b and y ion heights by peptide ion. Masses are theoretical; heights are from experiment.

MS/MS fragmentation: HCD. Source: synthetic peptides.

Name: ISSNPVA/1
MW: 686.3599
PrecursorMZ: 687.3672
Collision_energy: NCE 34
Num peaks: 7
189.123 60 y2
201.123 200 b2
286.176 999 y3
400.219 60 y4
402.198 150 b4
499.251 90 b5
598.320 40 b6

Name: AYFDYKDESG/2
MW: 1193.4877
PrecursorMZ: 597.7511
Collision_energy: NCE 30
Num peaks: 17
163.071 250 y2
235.108 999 b2
382.176 50 b3
407.141 10 y4
452.198 10 b7++
480.701 90 y8++
497.203 50 b4
535.236 350 y5
562.233 30 y9++
660.266 20 b5
698.299 649 y6
788.361 10 b6
813.326 629 y7
903.388 40 b7
960.395 929 y8
1032.431 80 b8
1123.458 30 y9

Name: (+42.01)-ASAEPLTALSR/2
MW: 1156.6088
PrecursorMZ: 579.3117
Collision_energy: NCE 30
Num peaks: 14
175.119 20 y1
201.087 150 b2
262.151 30 y2
272.124 240 b3
375.235 30 y3
379.232 190 y7++
401.167 60 b4
446.272 60 y4
522.788 10 y10++
547.320 100 y5
660.404 40 y6
757.457 999 y7
886.499 120 y8
957.536 20 y9